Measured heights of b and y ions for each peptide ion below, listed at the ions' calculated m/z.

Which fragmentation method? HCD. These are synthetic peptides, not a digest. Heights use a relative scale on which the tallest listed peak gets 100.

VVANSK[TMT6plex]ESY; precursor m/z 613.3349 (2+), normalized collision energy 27
182.081	9	y(1)
199.144	50	b(2)
269.113	14	y(2)
270.181	13	b(3)
478.748	9	y(6)++
514.267	38	y(7)++
755.414	14	y(4)
828.514	9	b(6)
842.446	29	y(5)
956.489	51	y(6)
1027.526	100	y(7)

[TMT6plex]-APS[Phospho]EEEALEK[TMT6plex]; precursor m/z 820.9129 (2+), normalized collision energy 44
301.207	100	b(1)
376.276	63	y(1)
398.260	6	b(2)
505.318	34	y(2)
618.402	19	y(3)
689.440	15	y(4)
818.482	6	y(5)
947.525	4	y(6)
1076.567	1	y(7)

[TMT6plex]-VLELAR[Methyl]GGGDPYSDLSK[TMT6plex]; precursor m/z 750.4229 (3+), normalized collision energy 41
329.239	38	b(1)
376.276	29	y(1)
442.323	14	b(2)
463.308	40	y(2)
519.787	1	y(7)++
548.837	2	b(9)++
571.365	37	b(3)
576.392	34	y(3)
606.351	100	b(10)++
654.877	1	b(11)++
684.449	15	b(4)
691.419	8	y(4)
736.409	1	b(12)++
755.486	12	b(5)
778.451	14	y(5)
837.438	7	b(14)++
839.952	1	y(14)++
941.514	5	y(6)
961.015	2	y(16)++
1038.567	31	y(7)
1211.695	9	b(10)
1324.658	2	y(11)
1673.870	2	b(14)

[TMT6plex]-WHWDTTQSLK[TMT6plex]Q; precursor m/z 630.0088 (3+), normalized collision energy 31
147.076	14	y(1)
277.158	5	b(2)++
309.213	1	y(3)++
352.729	2	y(4)++
370.198	16	b(3)++
416.250	9	b(1)
416.758	5	y(5)++
427.711	96	b(4)++
467.282	2	y(6)++
478.235	43	b(5)++
504.334	95	y(2)
528.759	23	b(6)++
553.308	60	b(2)
575.319	12	y(8)++
592.788	35	b(7)++
617.418	45	y(3)
636.304	28	b(8)++
692.846	2	b(9)++
704.450	100	y(4)
739.388	8	b(3)
832.509	36	y(5)
854.415	19	b(4)
871.475	6	b(10)++
933.557	13	y(6)
955.462	8	b(5)
1034.604	11	y(7)
1056.510	7	b(6)
1149.631	6	y(8)
1184.569	2	b(7)

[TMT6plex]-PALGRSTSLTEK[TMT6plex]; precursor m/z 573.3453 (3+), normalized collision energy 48
327.223	11	b(1)
362.737	12	b(5)++
376.276	100	y(1)
398.260	88	b(2)
406.253	3	b(6)++
456.777	4	b(7)++
500.293	8	b(8)++
505.318	38	y(2)
511.344	51	b(3)
568.366	30	b(4)
606.366	53	y(3)
607.359	14	b(10)++
719.450	11	y(4)
806.482	10	y(5)
994.562	6	y(7)

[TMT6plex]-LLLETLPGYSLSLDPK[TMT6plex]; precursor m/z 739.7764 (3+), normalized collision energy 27
237.168	8	y(2)++
343.254	1	b(1)
376.276	8	y(1)
456.338	1	b(2)
473.328	100	y(2)
569.422	2	b(3)
588.355	33	y(3)
653.366	19	y(10)++
698.465	2	b(4)
701.440	14	y(4)
788.472	24	y(5)
799.513	11	b(5)
901.556	5	y(6)
912.597	82	b(6)
988.588	5	y(7)
1066.671	8	b(8)
1229.734	8	b(9)
1305.725	2	y(10)
1316.766	5	b(10)

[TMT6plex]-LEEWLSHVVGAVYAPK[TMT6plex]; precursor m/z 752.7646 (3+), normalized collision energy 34
237.168	2	y(2)++
343.254	1	b(1)
376.276	11	y(1)
473.328	95	y(2)
544.366	33	y(3)
562.801	100	b(7)++
601.339	4	b(3)
612.335	75	b(8)++
635.379	2	y(10)++
661.869	40	b(9)++
690.380	48	b(10)++
707.429	52	y(4)
725.898	57	b(11)++
775.432	27	b(12)++
787.419	7	b(4)
806.497	18	y(5)
856.964	8	b(13)++
877.534	9	y(6)
892.483	5	b(14)++
892.998	5	y(14)++
900.503	12	b(5)
934.556	31	y(7)
957.520	1	y(15)++
987.535	29	b(6)
1033.624	24	y(8)
1124.594	2	b(7)
1132.693	3	y(9)
1223.662	1	b(8)

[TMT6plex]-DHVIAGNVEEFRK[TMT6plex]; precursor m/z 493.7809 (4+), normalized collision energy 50
241.632	17	b(2)++
291.166	2	b(3)++
340.226	7	y(3)++
345.197	97	b(1)
346.204	12	y(6)+++
376.276	16	y(1)
404.748	3	y(4)++
469.269	1	y(5)++
482.256	100	b(2)
518.803	2	y(6)++
581.324	12	b(3)
604.335	4	y(8)++
639.854	5	y(9)++
696.396	1	y(10)++

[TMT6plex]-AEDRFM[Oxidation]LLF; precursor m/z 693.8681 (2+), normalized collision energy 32
166.086	14	y(1)
279.170	29	y(2)
351.193	29	b(4)++
430.250	29	b(2)
498.245	14	b(6)++
545.277	71	b(3)
554.787	43	b(7)++
611.329	100	b(8)++
686.358	57	y(5)
842.459	29	y(6)
957.486	14	y(7)

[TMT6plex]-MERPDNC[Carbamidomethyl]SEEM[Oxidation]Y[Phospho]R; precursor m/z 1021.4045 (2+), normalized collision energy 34
175.119	19	y(1)
361.211	8	b(1)
418.149	7	y(2)
490.253	16	b(2)
565.184	8	y(3)
646.354	27	b(3)
674.795	3	b(9)++
694.227	7	y(4)
739.316	4	b(10)++
776.781	5	y(11)++
858.434	100	b(5)
934.349	5	b(12)++
1184.375	21	y(8)
1348.582	6	b(9)
1396.454	3	y(10)
1477.625	3	b(10)